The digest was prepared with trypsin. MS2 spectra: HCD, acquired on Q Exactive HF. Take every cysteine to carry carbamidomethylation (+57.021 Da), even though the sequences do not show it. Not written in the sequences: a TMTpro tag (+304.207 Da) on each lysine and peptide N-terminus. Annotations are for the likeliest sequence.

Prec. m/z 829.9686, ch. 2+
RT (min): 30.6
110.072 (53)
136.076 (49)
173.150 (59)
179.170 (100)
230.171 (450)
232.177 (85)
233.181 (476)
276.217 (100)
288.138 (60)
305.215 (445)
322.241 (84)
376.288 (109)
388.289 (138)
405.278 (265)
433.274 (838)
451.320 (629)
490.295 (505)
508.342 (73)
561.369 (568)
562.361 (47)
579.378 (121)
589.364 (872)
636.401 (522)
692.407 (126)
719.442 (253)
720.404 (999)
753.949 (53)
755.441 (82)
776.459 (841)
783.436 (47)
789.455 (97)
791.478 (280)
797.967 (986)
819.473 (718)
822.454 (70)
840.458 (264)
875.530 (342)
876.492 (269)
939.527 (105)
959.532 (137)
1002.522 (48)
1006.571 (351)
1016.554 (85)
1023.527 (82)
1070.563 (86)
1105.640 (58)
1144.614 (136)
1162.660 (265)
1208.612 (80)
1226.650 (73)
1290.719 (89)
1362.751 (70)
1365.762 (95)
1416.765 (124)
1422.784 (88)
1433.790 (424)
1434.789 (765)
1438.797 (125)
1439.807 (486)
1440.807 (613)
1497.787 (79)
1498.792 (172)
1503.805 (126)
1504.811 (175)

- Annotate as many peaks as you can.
  y1 451.320
y2 579.378
y3 636.401
y4 783.436
y5 840.458
y6 939.527
y7 1070.563
y9 1226.650
b1 433.274
b2 490.295
b3 589.364
b4 720.404
b5 819.473
b6 876.492
b7 1023.527
b9 1208.612
y4-CH4SO 719.442
y5-CH4SO 776.459
y6-CH4SO 875.530
y7-CH4SO 1006.571
y8-CH4SO 1105.640
y9-CH4SO 1162.660
b7-CH4SO 959.532
b8-CH4SO 1016.554
b9-CH4SO 1144.614
a1 405.278
a3 561.369
a4 692.407
a5 791.478
parent-CH4SO^2 797.967
int GVM 288.138
cleaved tag 305.215

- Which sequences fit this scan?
  1. QGVMVGM(ox)GQK (confidence 0.99)

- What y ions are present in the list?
  y1, y2, y3, y4, y5, y6, y7 and y9.

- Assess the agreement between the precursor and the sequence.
  Expected m/z 829.9643; deviation +5.2 ppm.